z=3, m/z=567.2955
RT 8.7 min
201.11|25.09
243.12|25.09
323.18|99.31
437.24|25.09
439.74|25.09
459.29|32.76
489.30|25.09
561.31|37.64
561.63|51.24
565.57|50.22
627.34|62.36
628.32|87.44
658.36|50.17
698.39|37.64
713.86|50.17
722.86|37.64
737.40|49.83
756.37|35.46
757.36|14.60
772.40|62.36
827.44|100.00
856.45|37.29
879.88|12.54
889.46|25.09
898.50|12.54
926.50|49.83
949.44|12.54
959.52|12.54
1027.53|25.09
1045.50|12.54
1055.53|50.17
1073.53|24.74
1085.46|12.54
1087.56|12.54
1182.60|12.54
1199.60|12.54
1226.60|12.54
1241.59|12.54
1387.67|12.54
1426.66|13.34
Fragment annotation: y5²⁺ (323.18) | y9 (1073.53) | y12²⁺ +ELE (722.86) | b5 (627.34) | b6 +A (698.39) | b7 +E (827.44) | b8 +V (926.50) | b9 +E (1055.53) | b11 +GE (1241.59) | y5-NH3 (628.32) | y6-H2O (756.37) | y6-NH3 (757.36) | y12-H2O (1426.66) | y12-H2O²⁺ (713.86) | a8 (898.50)
Rank 1: VRELEAEVEGEQRR
Confidence in the match: very high, 99%
Could also be: none close
PTMs: none | Molecular formula: C69H118N24O26 | Calculated monoisotopic mass: 1698.8649 Da | Precursor mass error: -0.1 ppm | Bond coverage: 7 of 13 | Observed mass: 1698.865 Da

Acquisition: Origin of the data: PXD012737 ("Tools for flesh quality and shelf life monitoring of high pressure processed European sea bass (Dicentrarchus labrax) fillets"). The sample was sourced from Dicentrarchus labrax. Sample details: run type: pooled QC. The digestion used trypsin. MS instrument: TripleTOF 5600.